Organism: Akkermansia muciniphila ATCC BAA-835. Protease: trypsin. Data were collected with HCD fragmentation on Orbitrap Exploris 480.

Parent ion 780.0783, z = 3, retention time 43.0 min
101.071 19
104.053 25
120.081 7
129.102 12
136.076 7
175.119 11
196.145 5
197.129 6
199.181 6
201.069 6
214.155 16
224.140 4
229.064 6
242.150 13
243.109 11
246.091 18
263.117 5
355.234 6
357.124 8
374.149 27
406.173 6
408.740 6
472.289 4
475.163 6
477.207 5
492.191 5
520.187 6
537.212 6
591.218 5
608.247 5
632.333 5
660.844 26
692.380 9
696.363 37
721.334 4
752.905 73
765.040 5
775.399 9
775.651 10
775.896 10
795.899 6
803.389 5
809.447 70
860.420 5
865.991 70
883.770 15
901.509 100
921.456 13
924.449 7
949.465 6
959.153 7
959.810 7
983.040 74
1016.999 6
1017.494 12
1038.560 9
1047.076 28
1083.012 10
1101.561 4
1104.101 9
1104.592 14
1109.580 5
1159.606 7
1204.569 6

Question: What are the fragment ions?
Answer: 175.119 is y1; 472.289 is y4; 632.333 is y11++; 660.844 is y12++; 696.363 is y13++; 752.905 is y14++; 809.447 is y15++; 865.991 is y16++; 901.509 is y17++; 983.040 is y18++; 1047.076 is y19++; 246.091 is b2; 374.149 is b3; 537.212 is b4; 608.247 is b5; 721.334 is b6; 1038.560 is y19-NH3++; 229.064 is b2-NH3; 357.124 is b3-NH3; 520.187 is b4-NH3; 591.218 is b5-NH3; 242.150 is internal LAG; 243.109 is internal NQ; 355.234 is internal ILAG; 406.173 is internal NQY; 477.207 is internal NQYA; 101.071 is immonium Q; 104.053 is immonium M; 120.081 is immonium F; 136.076 is immonium Y

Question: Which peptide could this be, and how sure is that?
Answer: {"MNQYALILAGGSGTRFWPLSR": "99%"}

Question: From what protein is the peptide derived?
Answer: mannose-1-phosphate guanylyltransferase (Amuc_1192, B2URD2), residues 1 to 21.